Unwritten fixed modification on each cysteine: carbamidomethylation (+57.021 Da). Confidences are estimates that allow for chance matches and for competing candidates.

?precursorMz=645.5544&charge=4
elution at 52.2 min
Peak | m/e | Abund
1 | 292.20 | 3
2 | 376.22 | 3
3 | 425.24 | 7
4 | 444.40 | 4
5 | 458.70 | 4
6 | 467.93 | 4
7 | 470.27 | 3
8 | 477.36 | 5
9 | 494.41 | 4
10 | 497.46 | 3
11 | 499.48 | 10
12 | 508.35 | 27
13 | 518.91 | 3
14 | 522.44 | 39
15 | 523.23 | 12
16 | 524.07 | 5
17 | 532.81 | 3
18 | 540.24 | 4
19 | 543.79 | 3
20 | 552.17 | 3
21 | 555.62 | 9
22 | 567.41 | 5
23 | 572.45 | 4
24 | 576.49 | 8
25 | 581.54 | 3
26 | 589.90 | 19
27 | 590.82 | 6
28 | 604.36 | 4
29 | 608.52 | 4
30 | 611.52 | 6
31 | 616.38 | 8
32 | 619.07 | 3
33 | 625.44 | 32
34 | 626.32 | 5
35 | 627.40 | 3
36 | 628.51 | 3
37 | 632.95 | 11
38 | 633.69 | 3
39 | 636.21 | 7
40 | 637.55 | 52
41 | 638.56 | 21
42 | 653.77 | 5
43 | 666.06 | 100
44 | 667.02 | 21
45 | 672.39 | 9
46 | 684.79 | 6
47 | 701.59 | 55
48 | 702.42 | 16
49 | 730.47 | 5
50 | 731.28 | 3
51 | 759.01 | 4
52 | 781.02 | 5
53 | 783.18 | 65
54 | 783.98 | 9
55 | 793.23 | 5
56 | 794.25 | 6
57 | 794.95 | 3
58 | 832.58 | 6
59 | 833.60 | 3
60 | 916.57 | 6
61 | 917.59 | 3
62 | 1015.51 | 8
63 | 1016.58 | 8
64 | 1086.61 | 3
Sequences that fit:
1) GQHPSYDMVYAGPMPEIFPMRR [high]
Modified residues: none | Calculated monoisotopic mass: 2578.1919 Da | Explained intensity: 58% | Backbone bonds with an ion: 5 of 21 | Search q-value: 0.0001 | Protein: Uncharacterized protein (Tb11.02.3180, Q385L8) | Position in protein: 766-787 | Species: Trypanosoma brucei | Stretches of unproven order: G1-M8, P13-R22
Fragment assignments:
b(9)++ 508.35
y(13)+++ 522.44
y(14)+++ 555.62
b(10)++ 589.90
b(11)++ 625.44
y(16)+++ or y(10)++ 637.55
b(12)++ 653.77
y(11)++ 666.06
y(12)++ 701.59
y(13)++ 783.18
y(14)++ 832.58
b(9)+ 1015.51

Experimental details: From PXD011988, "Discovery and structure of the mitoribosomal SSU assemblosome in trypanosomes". The sample was sourced from Trypanosoma brucei brucei TREU927. Recorded for this sample: strain: TREU927; material: affinity-purified mitoribosomal small subunit assembly intermediate. Enzyme: trypsin. Which instrument? LTQ Orbitrap Elite. Low-resolution MS/MS; allow 0.5 m/z on fragment masses.